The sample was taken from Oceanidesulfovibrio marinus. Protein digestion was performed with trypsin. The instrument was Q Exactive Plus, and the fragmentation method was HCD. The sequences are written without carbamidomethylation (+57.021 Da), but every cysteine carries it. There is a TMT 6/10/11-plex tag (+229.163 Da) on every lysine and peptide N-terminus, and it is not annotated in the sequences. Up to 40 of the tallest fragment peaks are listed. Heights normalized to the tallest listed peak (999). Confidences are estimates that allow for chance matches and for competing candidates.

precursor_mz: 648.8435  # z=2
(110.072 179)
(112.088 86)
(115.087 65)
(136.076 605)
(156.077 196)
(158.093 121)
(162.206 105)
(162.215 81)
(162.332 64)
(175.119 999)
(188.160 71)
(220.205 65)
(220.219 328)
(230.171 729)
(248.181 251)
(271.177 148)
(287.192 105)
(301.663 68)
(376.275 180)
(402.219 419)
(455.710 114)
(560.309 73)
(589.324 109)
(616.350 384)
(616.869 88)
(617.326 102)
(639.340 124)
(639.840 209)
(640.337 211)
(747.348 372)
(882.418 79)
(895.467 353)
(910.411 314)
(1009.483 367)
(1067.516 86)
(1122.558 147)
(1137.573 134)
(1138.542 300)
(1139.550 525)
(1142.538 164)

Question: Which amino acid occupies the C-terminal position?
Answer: Arginine, R.

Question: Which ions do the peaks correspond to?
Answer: y1 = 175.119, y8 = 895.467, b1 = 287.192, b2 = 402.219, b6 = 747.348, b7 = 910.411, b8 = 1009.483, b9 = 1122.558, y1-NH3 = 158.093, y2-NH3 = 271.177, a7 = 882.418, prec-H2O^2 = 639.840, imm. R-NH3 = 112.088, imm. Y = 136.076, whole tag = 230.171, prec-H2O^2 M+1 = 640.337

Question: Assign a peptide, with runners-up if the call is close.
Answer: GDSGSNYVIR
Confidence: almost certain

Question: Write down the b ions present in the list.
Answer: b1, b2, b6, b7, b8 and b9.